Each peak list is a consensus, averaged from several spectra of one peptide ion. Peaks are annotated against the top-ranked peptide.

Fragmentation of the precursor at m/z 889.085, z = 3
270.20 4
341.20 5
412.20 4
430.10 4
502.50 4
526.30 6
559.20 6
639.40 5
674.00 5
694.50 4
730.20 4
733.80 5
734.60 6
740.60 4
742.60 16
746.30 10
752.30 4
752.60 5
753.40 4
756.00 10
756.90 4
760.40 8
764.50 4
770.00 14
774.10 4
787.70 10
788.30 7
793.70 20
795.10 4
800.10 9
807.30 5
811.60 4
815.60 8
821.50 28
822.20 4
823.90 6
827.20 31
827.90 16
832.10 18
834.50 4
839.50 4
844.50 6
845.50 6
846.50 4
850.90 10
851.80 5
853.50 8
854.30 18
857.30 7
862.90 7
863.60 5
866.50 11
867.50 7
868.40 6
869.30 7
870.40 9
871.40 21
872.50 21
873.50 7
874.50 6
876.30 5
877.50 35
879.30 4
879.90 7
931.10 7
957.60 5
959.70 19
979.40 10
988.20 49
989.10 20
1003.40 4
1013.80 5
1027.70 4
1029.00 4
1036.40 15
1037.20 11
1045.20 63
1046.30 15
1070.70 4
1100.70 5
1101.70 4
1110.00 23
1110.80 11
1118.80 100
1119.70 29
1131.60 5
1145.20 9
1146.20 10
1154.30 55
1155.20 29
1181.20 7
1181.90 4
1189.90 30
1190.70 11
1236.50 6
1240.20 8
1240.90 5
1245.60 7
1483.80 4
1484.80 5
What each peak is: y4 526.30, y5 +L 639.40, y6 +L 752.60, y7 +N 866.50, y8 +H 1003.40, y10 +GA 1131.60, y11 +N 1245.60, y12^2 +T 674.00, y13 +H 1483.80, y13^2 742.60, y14^2 +D 800.10, y16^2 +VY 931.10, y17^2 +G 959.70, y18^2 +G 988.20, y19^2 +N 1045.20, y20^2 +F 1118.80, y20^3 746.30, y21^2 +A 1154.30, y21^3 770.00, y22^2 +A 1189.90, y22^3 793.70, y23^2 +T 1240.20, y23^3 827.20, y24^3 +A 850.90, b5 430.10, b17^2 832.10, b19^2 +HN 957.60, b21^2 +LL 1070.70, y15-H2O^2 872.50, y21-H2O^2 1145.20, b3-H2O 270.20, b4-H2O 341.20, b5-H2O 412.20, y20-NH3^2 or y20-H2O^2 1110.00, y7 13C 867.50, y13 13C 1484.80
Interpretation: DATAAFNGGVYDHTNGAHNLLSTYR 0.99
Modified residues: none | Elemental formula: C115H169N35O39 | Monoisotopic mass: 2664.2317 Da | Intensity explained: 52% | Backbone bonds with an ion: 19 of 24 | Protein match: Probable acyl-CoA desaturase (SPCC1281.06c, O94523) | Taxon: Schizosaccharomyces pombe | Residues the ladder does not order: V10-Y11, G16-A17, S22-R25

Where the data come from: Sample origin: Schizosaccharomyces pombe. The experiment used CID for fragmentation. Fragment tolerance: 0.5 m/z.